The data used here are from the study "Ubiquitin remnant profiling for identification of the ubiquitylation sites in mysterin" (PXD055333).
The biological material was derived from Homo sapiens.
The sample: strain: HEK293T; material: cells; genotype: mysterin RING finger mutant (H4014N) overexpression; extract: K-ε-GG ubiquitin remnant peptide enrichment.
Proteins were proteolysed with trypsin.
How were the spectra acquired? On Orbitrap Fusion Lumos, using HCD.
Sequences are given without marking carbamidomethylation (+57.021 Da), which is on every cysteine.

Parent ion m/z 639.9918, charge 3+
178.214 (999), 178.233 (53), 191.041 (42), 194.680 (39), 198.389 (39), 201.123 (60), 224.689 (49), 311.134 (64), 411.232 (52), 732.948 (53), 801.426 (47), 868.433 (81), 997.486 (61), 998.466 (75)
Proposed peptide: VTISFMK(gg)ELMQWYK - 0.60
Labelled peaks: 868.433: y6 | 997.486: y7 +E | 201.123: b2 +VT